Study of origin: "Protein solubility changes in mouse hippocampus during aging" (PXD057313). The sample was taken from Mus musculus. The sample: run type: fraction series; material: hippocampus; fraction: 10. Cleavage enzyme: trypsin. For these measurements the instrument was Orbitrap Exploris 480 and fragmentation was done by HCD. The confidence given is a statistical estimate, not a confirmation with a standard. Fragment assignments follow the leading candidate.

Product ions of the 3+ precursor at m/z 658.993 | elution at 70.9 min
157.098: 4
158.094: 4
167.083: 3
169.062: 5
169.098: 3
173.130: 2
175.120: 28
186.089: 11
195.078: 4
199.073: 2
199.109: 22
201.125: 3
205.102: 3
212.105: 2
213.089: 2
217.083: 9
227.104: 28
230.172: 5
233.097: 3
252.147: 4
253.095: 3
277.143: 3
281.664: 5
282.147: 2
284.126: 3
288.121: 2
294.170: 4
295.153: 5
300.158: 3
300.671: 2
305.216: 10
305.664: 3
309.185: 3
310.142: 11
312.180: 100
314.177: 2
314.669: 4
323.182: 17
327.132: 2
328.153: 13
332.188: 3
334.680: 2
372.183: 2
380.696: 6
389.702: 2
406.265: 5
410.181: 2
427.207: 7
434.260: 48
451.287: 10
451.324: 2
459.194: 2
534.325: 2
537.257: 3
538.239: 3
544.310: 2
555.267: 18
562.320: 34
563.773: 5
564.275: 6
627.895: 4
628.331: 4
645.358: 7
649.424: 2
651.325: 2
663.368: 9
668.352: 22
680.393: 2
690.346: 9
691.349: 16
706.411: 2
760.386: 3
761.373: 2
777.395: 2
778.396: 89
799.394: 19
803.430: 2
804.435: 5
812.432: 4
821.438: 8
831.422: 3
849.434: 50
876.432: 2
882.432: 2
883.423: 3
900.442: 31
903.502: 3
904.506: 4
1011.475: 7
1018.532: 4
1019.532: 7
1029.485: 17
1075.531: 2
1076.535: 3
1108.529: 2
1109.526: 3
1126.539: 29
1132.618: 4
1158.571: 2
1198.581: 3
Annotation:
158.09 y1-NH3
169.10 internal AP
175.12 y1
199.07 internal TD-H2O
199.11 internal PE-CO
205.10 y3-H2O^2
217.08 internal TD
227.10 internal PE
233.10 internal TM
253.10 internal DH
284.13 internal DAP
288.12 internal TDA
294.17 y2-H2O
295.15 y2-NH3
305.22 cleaved tag
310.14 internal PET-H2O
312.18 y2
328.15 internal PET
334.68 y5^2
406.27 a1
410.18 y3-NH3
427.21 y3
434.26 b1
459.19 internal PETM
534.33 a2
537.26 y4-H2O
538.24 y4-NH3
544.31 b2-H2O
555.27 y4
562.32 b2
563.77 y9^2
564.28 y9^2 M+1
645.36 b3-H2O
651.33 y5-NH3
663.37 b3
668.35 y5
760.39 b4-H2O
761.37 b4-NH3
778.40 b4
799.39 y6
821.44 a5
831.42 b5-H2O
849.43 b5
882.43 y7-H2O
883.42 y7-NH3
900.44 y7
1011.48 y8-H2O
1029.49 y8
1075.53 b7
1076.54 b7 M+1
1108.53 y9-H2O
1109.53 y9-H2O M+1
1126.54 y9
1158.57 b8-H2O
Best candidate: (+304.21)-EQTDAPETMLQDHR
Posterior probability: 99%
Modified residues: a TMTpro tag on the N-terminus
Formula: C75[13C]7H132N22[15N]2O30S
Backbone bonds with an ion: 13 of 13
Protein: Receptor-type tyrosine-protein phosphatase N2 (Ptprn2, P80560)
Position in protein: 353-366
Observed mass: 1973.957 Da
Order not shown by the fragments: none